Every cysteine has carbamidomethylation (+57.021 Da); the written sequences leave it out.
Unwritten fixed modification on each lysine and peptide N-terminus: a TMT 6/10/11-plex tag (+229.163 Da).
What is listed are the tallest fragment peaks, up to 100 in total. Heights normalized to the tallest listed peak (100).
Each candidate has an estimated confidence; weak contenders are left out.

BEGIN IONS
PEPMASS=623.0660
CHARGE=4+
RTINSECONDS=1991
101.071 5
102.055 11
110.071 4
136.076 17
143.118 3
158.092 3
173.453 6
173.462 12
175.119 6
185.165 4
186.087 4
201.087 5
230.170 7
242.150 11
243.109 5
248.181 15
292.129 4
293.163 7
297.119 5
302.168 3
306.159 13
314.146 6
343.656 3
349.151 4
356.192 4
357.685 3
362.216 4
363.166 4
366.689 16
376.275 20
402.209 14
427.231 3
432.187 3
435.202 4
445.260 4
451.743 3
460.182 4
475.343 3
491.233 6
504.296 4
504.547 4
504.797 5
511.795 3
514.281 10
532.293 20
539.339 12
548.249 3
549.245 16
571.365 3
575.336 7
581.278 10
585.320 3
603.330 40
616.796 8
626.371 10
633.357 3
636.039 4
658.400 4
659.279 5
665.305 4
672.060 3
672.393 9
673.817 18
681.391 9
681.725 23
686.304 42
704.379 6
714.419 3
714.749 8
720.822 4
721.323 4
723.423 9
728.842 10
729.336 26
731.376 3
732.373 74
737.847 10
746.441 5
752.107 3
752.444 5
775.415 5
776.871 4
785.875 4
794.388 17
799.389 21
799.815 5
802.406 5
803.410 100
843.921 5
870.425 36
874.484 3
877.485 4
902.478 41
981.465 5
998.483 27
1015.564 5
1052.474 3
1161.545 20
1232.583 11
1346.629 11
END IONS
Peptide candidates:
1. GTGSAEAVLQNAYQAIHNEMR | almost certain
Modified residues: only the fixed ones
Chemical formula: C102[13C]4H170N31[15N]O35S
Monoisotopic mass: 2488.2332 Da
Bonds covered: 18 of 20
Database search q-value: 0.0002
Protein's organism: Homo sapiens
Precursor neutral mass: 2488.235 Da
Order not shown by the fragments: G1-G3
Annotated peaks: y1 175.12 | y2 306.16 | y3 435.20 | y4 549.25 | y5 686.30 | y5++ 343.66 | y6 799.39 | y7 870.43 | y8 998.48 | y9 1161.55 | y9++ 581.28 | y10 1232.58 | y10++ 616.80 | y11 1346.63 | y11++ 673.82 | y12++ 737.85 | y13++ 794.39 | y14++ 843.92 | b3 445.26 | b4 532.29 | b5 603.33 | b6 732.37 | b7 803.41 | b8 902.48 | b9 1015.56 | y1-NH3 158.09 | y8-NH3 981.47 | y8-NH3++ 491.23 | y11-NH3++ 665.31 | y12-H2O++ 728.84 | y12-NH3++ 729.34 | y13-NH3++ 785.88 | b4-H2O 514.28 | b5-H2O 585.32 | a4 504.30 | a5 575.34 | a6 704.38 | a7 775.42 | a8 874.48 | internal-NA 186.09 | internal-AE 201.09 | internal-LQ 242.15 | internal-QN 243.11 | internal-YQ 292.13 | internal-QNA 314.15 | internal-NAY 349.15 | internal-LQN 356.19 | internal-AYQ 363.17 | internal-LQNA 427.23 | immonium Q 101.07 | immonium E 102.06 | immonium H 110.07 | immonium Y 136.08 | intact tag 230.17

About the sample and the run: The analysed material came from Homo sapiens. The sample: material: sperm from semen; clinical group: normal. The peptides result from digestion with trypsin. Tandem mass spectra were obtained on Orbitrap Fusion by means of HCD fragmentation.